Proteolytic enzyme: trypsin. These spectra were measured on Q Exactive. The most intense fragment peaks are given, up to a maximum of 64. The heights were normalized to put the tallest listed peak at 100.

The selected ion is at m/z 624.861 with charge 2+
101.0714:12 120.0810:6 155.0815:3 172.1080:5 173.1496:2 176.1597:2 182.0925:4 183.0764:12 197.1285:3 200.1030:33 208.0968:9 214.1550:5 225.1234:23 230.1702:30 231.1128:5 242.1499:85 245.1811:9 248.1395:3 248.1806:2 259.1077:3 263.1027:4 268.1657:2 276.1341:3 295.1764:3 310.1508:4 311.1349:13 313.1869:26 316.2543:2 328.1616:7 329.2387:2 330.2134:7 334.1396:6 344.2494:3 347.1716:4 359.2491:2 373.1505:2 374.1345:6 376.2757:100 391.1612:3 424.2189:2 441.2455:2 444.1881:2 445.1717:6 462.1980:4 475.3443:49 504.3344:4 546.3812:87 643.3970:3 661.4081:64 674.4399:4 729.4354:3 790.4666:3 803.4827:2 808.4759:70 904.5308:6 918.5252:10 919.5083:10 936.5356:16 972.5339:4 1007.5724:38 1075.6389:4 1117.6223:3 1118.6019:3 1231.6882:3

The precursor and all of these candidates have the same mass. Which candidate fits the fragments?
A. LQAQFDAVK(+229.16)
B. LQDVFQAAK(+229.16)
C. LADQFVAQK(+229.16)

Final answer: A, LQAQFDAVK(+229.16).

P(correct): 99%
Assigned peaks: [(101.0714, "Q immonium"), (120.0810, "F immonium"), (172.1080, "internal QA-CO"), (200.1030, "internal QA"), (214.1550, "a2"), (225.1234, "b2-NH3"), (230.1702, "intact tag"), (242.1499, "b2"), (248.1395, "internal QF-CO"), (263.1027, "internal FD"), (276.1341, "internal QF"), (295.1764, "b3-H2O"), (313.1869, "b3"), (328.1616, "internal QAQ"), (334.1396, "internal FDA"), (347.1716, "internal AQF"), (359.2491, "y1-NH3"), (376.2757, "y1"), (391.1612, "internal QFD"), (424.2189, "b4-NH3"), (441.2455, "b4"), (462.1980, "internal AQFD"), (475.3443, "y2"), (546.3812, "y3"), (643.3970, "y4-H2O"), (661.4081, "y4"), (790.4666, "y5-H2O"), (808.4759, "y5"), (918.5252, "y6-H2O"), (919.5083, "y6-NH3"), (936.5356, "y6"), (1007.5724, "y7"), (1117.6223, "y8-H2O"), (1118.6019, "y8-NH3")]